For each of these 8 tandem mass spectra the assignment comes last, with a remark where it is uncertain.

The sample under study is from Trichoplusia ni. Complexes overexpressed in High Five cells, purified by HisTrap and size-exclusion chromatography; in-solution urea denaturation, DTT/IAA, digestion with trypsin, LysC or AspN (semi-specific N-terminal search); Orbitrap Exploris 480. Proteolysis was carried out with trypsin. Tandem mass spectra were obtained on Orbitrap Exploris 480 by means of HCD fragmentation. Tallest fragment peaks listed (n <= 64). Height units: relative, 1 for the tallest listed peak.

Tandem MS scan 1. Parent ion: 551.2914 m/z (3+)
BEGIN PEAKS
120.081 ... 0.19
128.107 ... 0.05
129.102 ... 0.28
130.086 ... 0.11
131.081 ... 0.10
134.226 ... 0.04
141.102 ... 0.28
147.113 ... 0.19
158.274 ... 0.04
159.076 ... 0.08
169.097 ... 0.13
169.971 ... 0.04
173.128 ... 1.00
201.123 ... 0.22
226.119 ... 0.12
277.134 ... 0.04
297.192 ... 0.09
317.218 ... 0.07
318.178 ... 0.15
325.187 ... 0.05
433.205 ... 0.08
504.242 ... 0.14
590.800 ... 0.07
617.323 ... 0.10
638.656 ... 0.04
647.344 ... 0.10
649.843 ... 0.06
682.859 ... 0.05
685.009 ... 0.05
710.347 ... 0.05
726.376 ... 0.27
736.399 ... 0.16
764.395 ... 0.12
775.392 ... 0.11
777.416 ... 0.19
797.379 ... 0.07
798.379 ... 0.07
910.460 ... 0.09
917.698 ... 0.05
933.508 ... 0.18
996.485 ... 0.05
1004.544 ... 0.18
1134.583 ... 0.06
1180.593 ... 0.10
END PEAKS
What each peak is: none
Call: no peptide assigned

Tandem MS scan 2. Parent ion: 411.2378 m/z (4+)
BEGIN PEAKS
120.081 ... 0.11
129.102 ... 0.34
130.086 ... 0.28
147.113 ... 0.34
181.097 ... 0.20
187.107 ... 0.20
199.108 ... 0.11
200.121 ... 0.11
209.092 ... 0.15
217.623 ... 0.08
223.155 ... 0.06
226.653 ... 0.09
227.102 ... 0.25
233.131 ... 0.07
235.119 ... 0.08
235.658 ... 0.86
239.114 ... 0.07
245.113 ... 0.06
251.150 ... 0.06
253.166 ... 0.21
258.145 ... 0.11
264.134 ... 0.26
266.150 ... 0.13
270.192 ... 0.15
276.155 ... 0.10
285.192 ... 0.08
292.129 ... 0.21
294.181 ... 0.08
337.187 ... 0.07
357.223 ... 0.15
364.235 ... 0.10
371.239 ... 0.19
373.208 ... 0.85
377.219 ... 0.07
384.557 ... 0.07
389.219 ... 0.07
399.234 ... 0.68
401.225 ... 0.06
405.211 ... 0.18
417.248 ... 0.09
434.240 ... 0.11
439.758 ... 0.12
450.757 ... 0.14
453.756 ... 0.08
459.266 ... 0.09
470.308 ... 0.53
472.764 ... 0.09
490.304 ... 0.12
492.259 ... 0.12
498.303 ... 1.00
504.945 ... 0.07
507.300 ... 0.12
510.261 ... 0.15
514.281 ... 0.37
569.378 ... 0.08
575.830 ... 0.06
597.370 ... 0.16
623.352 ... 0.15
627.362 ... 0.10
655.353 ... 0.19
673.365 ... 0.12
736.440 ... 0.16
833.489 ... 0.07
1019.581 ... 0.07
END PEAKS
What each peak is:
y1: 147.11
y2: 276.16
y3: 373.21
y3++: 187.11
y5: 623.35
y6: 736.44
y7: 833.49
y7++: 417.25
b2: 270.19
b3: 399.23
b3++: 200.12
b4: 498.30
b5: 597.37
b8++: 453.76
b9: 1019.58
y1-H2O: 129.10
y1-NH3: 130.09
y2-H2O: 258.15
y4-H2O: 492.26
y9-H2O++: 514.28
b2-NH3: 253.17
a3: 371.24
a4: 470.31
a5: 569.38
int T[Dehydrated]P: 181.10
int PE-CO: 199.11
int PE-H2O: 209.09
int LH-CO: 223.16
int PE: 227.10
int HP: 235.12
int LH: 251.15
int T[Dehydrated]PL: 294.18
int LLH: 364.24
Call: LREVVET[Dehydrated]PLLHPEK (low, 60%) / LREVVE[Dehydrated]TPLLHPEK (very low, 30%)
The site of the modification is ambiguous.

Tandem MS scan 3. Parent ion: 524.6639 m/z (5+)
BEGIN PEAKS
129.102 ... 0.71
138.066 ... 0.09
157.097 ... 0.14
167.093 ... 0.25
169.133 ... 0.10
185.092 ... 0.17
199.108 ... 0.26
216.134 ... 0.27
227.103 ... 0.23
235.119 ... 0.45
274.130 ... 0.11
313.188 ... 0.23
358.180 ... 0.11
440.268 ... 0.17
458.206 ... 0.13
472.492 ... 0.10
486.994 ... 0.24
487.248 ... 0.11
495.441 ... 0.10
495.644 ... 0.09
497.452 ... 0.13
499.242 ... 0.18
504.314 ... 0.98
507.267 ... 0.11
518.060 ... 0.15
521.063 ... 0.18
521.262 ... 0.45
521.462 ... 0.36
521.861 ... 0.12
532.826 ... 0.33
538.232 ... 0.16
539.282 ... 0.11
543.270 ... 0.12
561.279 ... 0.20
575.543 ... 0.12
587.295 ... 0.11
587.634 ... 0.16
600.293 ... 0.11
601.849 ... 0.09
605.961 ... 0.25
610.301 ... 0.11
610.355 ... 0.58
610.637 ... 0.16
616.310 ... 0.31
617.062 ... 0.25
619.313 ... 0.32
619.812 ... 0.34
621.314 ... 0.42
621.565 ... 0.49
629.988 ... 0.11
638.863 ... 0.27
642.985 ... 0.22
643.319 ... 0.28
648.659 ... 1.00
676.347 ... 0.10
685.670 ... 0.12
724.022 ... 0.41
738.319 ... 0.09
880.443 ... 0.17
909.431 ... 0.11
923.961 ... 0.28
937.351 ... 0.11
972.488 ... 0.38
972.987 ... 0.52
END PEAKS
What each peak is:
y8++: 504.31
y10++: 610.36
y14++: 880.44
y14+++: 587.30
y15++: 923.96
y15+++: 616.31
y16++: 972.49
y16+++: 648.66
y18+++: 724.02
b2: 235.12
b6: 676.35
b14+++: 538.23
y1-H2O: 129.10
y10-NH3++: 601.85
precursor-H2O^5: 521.06
precursor-NH3^5: 521.26
int PSK: 313.19
int PSKPE: 539.28
precursor-NH3^5 isotope: 521.46
y14+++ isotope: 587.63
y16++ isotope: 972.99
Call: HPSKPEPSGEC[Carbamidomethyl]H[Carbamidomethyl]PDLRLRGHQK (very low, 25%) / HPSKPEPSGE[Carbamidomethyl]C[Carbamidomethyl]HPDLRLRGHQK (very low, 5%)
The site of the modification is ambiguous.

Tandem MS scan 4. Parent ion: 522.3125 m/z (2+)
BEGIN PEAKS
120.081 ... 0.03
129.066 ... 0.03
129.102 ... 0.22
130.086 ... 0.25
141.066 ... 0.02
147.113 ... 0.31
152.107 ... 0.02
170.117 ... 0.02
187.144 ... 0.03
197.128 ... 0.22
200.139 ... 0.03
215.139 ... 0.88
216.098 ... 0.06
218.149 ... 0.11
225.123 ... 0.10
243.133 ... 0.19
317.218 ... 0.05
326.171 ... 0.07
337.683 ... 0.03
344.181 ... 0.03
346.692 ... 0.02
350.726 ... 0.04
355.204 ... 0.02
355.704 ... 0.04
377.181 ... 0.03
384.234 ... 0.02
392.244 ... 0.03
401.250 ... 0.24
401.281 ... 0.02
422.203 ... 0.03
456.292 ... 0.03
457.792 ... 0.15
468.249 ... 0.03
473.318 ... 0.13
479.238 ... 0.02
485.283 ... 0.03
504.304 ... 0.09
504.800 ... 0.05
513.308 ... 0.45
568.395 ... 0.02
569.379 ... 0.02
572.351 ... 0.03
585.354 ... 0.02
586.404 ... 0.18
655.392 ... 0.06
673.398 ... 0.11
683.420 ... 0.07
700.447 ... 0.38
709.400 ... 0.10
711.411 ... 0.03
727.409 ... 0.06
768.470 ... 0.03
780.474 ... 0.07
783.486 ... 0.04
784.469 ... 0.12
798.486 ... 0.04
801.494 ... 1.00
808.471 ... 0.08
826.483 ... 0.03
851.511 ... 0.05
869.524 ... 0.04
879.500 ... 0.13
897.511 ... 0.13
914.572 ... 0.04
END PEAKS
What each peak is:
y1: 147.11
y2: 218.15
y3: 317.22
y4: 473.32
y5: 586.40
y6: 700.45
y6++: 350.73
y7: 801.49
y7++: 401.25
y8: 914.57
y8++: 457.79
b2: 243.13
b3: 344.18
b6: 727.41
b7: 826.48
b8: 897.51
y1-H2O: 129.10
y1-NH3: 130.09
y2-H2O: 200.14
y4-NH3: 456.29
y5-NH3: 569.38
y6-NH3: 683.42
y7-H2O: 783.49
y7-NH3: 784.47
y7-H2O++: 392.24
b2-H2O: 225.12
b3-H2O: 326.17
b6-H2O: 709.40
b6-H2O++: 355.20
b7-H2O: 808.47
b8-H2O: 879.50
a2: 215.14
a7: 798.49
a8: 869.52
precursor-H2O++: 513.31
int TN: 216.10
int NLR: 384.23
int TNLR: 485.28
Call: ELTNLRVAK (high, 99%)

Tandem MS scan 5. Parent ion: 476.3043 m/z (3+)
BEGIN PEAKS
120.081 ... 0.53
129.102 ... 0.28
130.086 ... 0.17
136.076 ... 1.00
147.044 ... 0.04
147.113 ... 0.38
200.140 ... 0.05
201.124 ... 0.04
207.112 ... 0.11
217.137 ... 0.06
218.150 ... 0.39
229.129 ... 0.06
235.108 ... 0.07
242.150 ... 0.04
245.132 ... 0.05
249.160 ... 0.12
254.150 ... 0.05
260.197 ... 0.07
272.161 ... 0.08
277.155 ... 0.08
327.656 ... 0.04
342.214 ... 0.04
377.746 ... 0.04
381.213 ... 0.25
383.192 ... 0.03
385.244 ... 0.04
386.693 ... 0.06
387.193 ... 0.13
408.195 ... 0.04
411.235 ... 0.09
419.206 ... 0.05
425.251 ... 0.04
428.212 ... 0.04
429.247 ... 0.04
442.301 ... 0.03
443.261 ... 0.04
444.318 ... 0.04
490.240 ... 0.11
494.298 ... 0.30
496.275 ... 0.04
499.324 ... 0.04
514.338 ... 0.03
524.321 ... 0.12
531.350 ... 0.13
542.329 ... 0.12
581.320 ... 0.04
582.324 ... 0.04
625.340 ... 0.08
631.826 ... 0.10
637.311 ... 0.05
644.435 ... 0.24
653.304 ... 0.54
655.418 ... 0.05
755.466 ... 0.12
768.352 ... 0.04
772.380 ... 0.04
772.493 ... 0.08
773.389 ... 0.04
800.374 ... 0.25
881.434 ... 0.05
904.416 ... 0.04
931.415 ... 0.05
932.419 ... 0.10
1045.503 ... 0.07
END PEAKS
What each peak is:
y1: 147.11
y2: 260.20
y4: 444.32
y5: 531.35
y6: 644.44
y7: 772.49
b2: 229.13
b3: 342.21
b4: 443.26
b5: 542.33
b6: 655.42
y1-H2O: 129.10
y1-NH3: 130.09
y7-NH3: 755.47
y7-H2O++: 377.75
b4-H2O: 425.25
b5-H2O: 524.32
a5: 514.34
int LSA-H2O: 254.15
int LSA: 272.16
int LSAL: 385.24
int KITV: 442.30
Call: [Carbamyl]-GKITVLQLSALLK (fairly high, 85%)

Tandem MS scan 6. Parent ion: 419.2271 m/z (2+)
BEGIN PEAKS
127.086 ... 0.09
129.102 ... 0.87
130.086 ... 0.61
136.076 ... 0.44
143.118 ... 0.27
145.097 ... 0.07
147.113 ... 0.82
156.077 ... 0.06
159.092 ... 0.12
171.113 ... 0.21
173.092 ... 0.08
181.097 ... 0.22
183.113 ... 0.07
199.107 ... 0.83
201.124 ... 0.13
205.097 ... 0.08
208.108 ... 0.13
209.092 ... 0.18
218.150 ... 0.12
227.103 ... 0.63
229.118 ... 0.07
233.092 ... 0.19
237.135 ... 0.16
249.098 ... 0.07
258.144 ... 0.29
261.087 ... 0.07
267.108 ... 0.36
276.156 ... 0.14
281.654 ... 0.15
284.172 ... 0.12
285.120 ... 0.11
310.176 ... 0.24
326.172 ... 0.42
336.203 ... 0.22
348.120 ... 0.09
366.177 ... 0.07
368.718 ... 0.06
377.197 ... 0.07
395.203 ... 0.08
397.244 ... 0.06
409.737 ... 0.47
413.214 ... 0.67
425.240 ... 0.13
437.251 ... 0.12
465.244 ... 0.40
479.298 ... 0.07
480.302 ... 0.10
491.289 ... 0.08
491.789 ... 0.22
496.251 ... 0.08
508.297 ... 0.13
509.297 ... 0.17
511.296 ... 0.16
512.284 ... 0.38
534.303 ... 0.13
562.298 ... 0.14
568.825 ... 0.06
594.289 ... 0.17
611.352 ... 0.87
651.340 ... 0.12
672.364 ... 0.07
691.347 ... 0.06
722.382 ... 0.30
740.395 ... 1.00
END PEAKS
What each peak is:
y1: 147.11
y2: 276.16
y3: 413.21
y4: 512.28
y5: 611.35
y6: 740.40
b2: 227.10
b3: 326.17
b4: 425.24
b5: 562.30
b5++: 281.65
b6: 691.35
y1-H2O: 129.10
y1-NH3: 130.09
y2-H2O: 258.14
y3-H2O: 395.20
y6-H2O: 722.38
b2-H2O: 209.09
a2: 199.11
a4: 397.24
a5: 534.30
int EV-CO: 201.12
int EV: 229.12
int VH: 237.14
int HE-H2O: 249.10
int HE: 267.11
int VVH: 336.20
int VHE: 366.18
int EVVH: 465.24
Call: PEVVHEK (high, 99%)

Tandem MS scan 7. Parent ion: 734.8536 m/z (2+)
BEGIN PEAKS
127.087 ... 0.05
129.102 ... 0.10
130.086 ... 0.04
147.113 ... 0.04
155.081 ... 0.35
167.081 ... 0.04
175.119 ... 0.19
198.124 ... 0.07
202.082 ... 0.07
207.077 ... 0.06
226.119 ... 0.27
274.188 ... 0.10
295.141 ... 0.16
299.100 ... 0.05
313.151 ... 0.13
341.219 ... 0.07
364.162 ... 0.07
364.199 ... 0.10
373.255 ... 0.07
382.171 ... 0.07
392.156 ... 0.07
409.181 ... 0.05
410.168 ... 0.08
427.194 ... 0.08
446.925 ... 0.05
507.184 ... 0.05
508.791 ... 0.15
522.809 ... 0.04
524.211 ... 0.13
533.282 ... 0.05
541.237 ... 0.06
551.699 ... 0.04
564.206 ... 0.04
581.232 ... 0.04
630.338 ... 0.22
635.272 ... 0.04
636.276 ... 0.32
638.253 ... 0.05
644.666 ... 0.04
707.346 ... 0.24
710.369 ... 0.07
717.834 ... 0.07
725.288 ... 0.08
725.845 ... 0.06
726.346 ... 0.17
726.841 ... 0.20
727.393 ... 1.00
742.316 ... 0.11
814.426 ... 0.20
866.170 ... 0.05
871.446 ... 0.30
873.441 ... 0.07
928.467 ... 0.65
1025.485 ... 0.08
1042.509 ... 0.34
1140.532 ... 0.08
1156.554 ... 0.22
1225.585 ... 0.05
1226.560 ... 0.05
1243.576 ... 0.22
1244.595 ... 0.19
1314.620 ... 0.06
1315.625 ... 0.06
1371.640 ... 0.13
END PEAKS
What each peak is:
y1: 175.12
y2: 274.19
y3: 373.26
y4: 533.28
y5: 630.34
y6: 727.39
y7: 814.43
y8: 871.45
y9: 928.47
y10: 1042.51
y11: 1156.55
y12: 1243.58
y13: 1314.62
y14: 1371.64
b2: 155.08
b3: 226.12
b4: 313.15
b5: 427.19
b6: 541.24
b9: 742.32
y6-NH3: 710.37
y10-NH3: 1025.49
y12-H2O: 1225.59
y12-NH3: 1226.56
b4-H2O: 295.14
b5-H2O: 409.18
b5-NH3: 410.17
b6-NH3: 524.21
b7-NH3: 581.23
b8-NH3: 638.25
b9-NH3: 725.29
a2: 127.09
a3: 198.12
precursor-H2O++: 725.85
int SN: 202.08
y13 isotope: 1315.63
Call: PGASNNGGSPPC[Carbamidomethyl]VVR (high, 99%)

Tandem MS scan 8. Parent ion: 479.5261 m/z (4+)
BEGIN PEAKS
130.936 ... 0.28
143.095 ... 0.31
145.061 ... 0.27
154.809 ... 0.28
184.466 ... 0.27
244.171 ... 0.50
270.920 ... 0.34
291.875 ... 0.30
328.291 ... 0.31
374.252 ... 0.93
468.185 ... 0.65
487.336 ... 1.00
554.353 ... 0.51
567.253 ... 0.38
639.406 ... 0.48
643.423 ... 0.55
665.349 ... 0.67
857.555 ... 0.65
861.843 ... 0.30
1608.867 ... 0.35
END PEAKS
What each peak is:
y3: 374.25
y4: 487.34
y4++: 244.17
y6: 643.42
y8: 857.56
y10++: 554.35
y12++: 639.41
b4: 468.19
b5: 567.25
b13++: 665.35
a1: 145.06
Call: [Carbamyl]-ESHAVAGLLHTLGVLARK (fairly high, 85%)